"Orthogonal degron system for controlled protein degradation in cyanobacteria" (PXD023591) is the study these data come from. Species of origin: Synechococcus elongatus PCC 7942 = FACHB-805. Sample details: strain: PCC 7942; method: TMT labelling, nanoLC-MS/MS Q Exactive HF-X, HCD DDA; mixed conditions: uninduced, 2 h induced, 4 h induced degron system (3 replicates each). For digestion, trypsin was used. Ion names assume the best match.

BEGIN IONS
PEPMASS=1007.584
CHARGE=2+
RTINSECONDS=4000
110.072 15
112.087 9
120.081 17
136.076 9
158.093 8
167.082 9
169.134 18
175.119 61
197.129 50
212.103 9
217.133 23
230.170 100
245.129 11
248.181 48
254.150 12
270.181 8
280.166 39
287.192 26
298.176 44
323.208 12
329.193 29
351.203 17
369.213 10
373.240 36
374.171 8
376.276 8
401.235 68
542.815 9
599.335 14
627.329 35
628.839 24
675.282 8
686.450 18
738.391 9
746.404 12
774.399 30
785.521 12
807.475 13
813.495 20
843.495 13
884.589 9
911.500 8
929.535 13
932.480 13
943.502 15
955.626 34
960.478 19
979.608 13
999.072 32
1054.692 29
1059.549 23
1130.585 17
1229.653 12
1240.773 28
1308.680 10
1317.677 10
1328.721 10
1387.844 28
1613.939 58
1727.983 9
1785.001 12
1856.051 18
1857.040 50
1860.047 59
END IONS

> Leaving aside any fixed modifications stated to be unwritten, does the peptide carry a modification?
Yes, it is modified: a TMT 6/10/11-plex tag on the N-terminus and a TMT 6/10/11-plex tag on K11.

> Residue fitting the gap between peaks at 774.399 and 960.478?
The gap is 186.079, which matches tryptophan (W), residue mass 186.079.

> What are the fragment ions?
175.119 = y1; 329.193 = y3; 686.450 = y4; 785.521 = y5; 884.589 = y6; 955.626 = y7; 1054.692 = y8; 1240.773 = y9; 1387.844 = y10; 1613.939 = y12; 807.475 = y12^2; 1727.983 = y13; 287.192 = b1; 401.235 = b2; 627.329 = b4; 774.399 = b5; 960.478 = b6; 1059.549 = b7; 1130.585 = b8; 1229.653 = b9; 1328.721 = b10; 843.495 = b11^2; 158.093 = y1-NH3; 373.240 = a2; 599.335 = a4; 746.404 = a5; 932.480 = a6; 999.072 = p-NH3^2; 212.103 = internal-NP; 270.181 = internal-VAV; 374.171 = internal-PEF; 112.087 = imm(R-NH3); 120.081 = imm(F); 230.170 = intact tag

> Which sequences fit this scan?
1. (tmt)-GNPEFWVAVVK(tmt)PGR 99%